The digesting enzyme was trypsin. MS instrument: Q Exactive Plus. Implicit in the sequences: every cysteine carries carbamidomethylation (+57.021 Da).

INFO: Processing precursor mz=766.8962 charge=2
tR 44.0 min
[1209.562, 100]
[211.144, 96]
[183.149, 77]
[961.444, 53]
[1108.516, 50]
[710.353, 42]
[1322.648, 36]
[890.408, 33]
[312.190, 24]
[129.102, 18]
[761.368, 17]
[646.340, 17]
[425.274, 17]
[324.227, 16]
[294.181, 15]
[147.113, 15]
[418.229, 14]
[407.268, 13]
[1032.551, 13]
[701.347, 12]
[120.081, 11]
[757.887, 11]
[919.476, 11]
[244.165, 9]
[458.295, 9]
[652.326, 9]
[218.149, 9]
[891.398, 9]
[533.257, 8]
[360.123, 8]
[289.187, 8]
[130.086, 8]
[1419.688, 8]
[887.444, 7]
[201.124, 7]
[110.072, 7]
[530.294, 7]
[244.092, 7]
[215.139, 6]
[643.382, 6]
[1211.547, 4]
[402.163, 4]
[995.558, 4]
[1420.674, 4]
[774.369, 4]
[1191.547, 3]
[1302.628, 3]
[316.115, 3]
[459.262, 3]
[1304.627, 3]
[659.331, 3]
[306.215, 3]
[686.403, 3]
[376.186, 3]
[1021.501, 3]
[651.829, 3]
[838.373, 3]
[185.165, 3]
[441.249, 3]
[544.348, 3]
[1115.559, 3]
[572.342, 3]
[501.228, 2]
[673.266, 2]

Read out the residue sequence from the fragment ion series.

With a charge of 2+, the precursor at m/z 766.8962 amounts to 1531.778 Da as a neutral molecule.

Reading the y ions from the C-terminus, with water plus a proton (19.018) as the start:
y1 147.113: +128.095 = K
y2 218.149: +71.036 = A
y3 289.187: +71.038 = A
y4 418.229: +129.042 = E
y5 533.257: +115.028 = D
y6 646.340: +113.083 = L/I
y7 761.368: +115.028 = D
y8 890.408: +129.040 = E
y9 961.444: +71.036 = A
y10 1108.516: +147.072 = F
y11 1209.562: +101.046 = T
y12 1322.648: +113.086 = L/I
y13 1419.688: +97.040 = P
End of the y ladder to MH+: 113.10 = L/I

Beginning at a proton (1.007), read the b ions from the N-terminus:
b2 211.144: +210.137 = a gap that may be L/I + P (this step gives no order)
b3 324.227: +113.083 = L/I
b4 425.274: +101.047 = T
b5 572.342: +147.068 = F
b6 643.382: +71.040 = A
b8 887.444: +244.062 = a gap that may be D + E (this step gives no order)
b10 1115.559: +228.115 = a gap that may be D + L/I, or E + V (this step gives no order)

Answer: the peptide is LPITFAEDLDEAAK, with calculated mass 1531.777 Da. Telling L from I takes more than these masses.

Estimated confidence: 99%
Ions assigned: 120.081 = immonium F, 129.102 = y1-H2O, 130.086 = y1-NH3, 147.113 = y1, 183.149 = a2, 201.124 = y2-NH3, 211.144 = b2, 215.139 = int IT, 218.149 = y2, 289.187 = y3, 294.181 = int PIT-H2O, 306.215 = b3-H2O, 312.190 = int PIT, 316.115 = int AED, 324.227 = b3, 407.268 = b4-H2O, 418.229 = y4, 425.274 = b4, 459.262 = int PITF, 530.294 = int PITFA, 533.257 = y5, 544.348 = a5, 572.342 = b5, 643.382 = b6, 646.340 = y6, 701.347 = y13-H2O++, 710.353 = y13++, 757.887 = precursor-H2O++, 761.368 = y7, 887.444 = b8, 890.408 = y8, 961.444 = y9, 1108.516 = y10, 1115.559 = b10, 1191.547 = y11-H2O, 1209.562 = y11, 1304.627 = y12-H2O, 1322.648 = y12, 1419.688 = y13